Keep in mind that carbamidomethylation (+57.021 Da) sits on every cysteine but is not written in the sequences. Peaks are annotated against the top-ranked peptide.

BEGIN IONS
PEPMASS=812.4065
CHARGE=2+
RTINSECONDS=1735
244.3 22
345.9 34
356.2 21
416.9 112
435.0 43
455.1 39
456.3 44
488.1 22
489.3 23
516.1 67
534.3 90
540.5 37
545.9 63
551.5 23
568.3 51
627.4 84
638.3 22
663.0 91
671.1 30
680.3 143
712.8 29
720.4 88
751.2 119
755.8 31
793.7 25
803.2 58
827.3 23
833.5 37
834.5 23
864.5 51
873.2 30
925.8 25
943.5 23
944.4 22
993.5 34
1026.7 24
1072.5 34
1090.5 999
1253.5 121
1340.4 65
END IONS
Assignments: y5 = 680.3 | y6 +A = 751.2 | y7 +I = 864.5 | y8 +E = 993.5 | y9 +P = 1090.5 | y9++ = 545.9 | y10 +Y = 1253.5 | y10++ = 627.4 | y12++ +VS = 720.4 | y13++ +A = 755.8 | b5 = 534.3 | y9-H2O = 1072.5
Top hit: LAVSYPEIAEM[+15.9949]QTR - 0.99
PTMs: oxidation on M11
Formula: C70H114N18O24S
Calculated mass: 1622.7974 Da
Explained intensity: 64%
Protein's organism: Anaerotignum neopropionicum
Measured neutral mass: 1622.798 Da

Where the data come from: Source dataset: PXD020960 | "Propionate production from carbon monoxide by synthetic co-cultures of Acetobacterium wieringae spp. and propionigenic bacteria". Species in the dataset: Acetobacterium wieringae and Anaerotignum neopropionicum DSM 3847. Recorded for this sample: strain: Acetobacterium wieringae strain JM + Anaerotignum neopropionicum DSM 3847; material: cell pellet; treatment: carbon monoxide with 20 mM acetate; medium: basal medium with 1 mM formate, 0.1 g/L yeast extract, 20 mM acetate, CO/N2/CO2 (50:30:20) headspace; time: day 15; extract: SDS lysate, in-gel trypsin digest; fraction: gel slice 1. Cleaved with trypsin. Measured on LTQ Orbitrap (CID). Fragments were measured at unit resolution, so match them within 0.5 m/z.